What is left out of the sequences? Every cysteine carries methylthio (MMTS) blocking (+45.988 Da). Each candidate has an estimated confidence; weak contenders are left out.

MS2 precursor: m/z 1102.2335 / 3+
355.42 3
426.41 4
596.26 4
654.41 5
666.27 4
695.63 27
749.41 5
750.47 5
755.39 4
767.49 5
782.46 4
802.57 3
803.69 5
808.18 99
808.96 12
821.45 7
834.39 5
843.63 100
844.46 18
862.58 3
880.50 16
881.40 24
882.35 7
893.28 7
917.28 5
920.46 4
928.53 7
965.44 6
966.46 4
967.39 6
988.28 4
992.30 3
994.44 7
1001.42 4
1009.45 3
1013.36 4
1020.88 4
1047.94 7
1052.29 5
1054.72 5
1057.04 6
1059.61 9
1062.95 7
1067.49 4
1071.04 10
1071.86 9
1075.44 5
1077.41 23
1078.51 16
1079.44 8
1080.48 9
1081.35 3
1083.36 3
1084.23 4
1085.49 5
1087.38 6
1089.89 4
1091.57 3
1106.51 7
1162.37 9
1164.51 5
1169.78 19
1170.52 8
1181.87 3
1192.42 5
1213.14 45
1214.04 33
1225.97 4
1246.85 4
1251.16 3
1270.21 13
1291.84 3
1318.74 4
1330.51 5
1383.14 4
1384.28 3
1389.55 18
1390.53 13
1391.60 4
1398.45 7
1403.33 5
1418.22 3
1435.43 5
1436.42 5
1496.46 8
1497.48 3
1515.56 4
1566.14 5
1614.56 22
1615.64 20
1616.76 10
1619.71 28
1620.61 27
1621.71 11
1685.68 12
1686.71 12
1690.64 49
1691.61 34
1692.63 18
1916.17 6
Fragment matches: y_5 = 666.27, y_12^2 = 695.63, y_14^2 = 808.18, y_15^2 = 843.63, b_8 = 880.50, y_7 = 881.40, y_7 iso1 = 882.35, y_17^2 = 928.53, b_9 = 967.39, y_18^2 = 992.30, y_8 = 994.44, y_19^2 = 1057.04, b_20^2 = 1071.04, b_10-H2O = 1077.41, b_10-H2O iso1 = 1078.51, y_21^2 = 1169.78, b_11 = 1192.42, y_22^2 = 1213.14, y_12 = 1389.55, y_12 iso1 = 1390.53, y_14 = 1614.56, y_14 iso1 = 1615.64, b_15 = 1619.71, b_15 iso1 = 1620.61, y_15 = 1685.68, y_15 iso1 = 1686.71, b_16 = 1690.64, b_16 iso1 = 1691.61
Potential peptides:
1) ALEPQDLISQPEQAVAPQPQGLISQSEQFR (99%)
Modifications: none; Molecular formula: C144H230N40O49; Calculated mass: 3303.6735 Da; Explained intensity: 60%; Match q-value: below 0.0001; Order not shown by the fragments: A1-I8, Q10-P11, A14-V15, P17-Q18, P19-Q20, G21-L22, S24-Q25, S26-R30

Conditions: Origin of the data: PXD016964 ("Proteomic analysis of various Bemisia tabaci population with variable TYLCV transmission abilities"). The origin of the sample is Bemisia tabaci. Sample conditions: material: whole adult insects; medium: cotton seedlings. Proteolytic enzyme: trypsin. The instrument was LTQ Orbitrap Velos. Expect fragment mass errors of up to 0.5 m/z.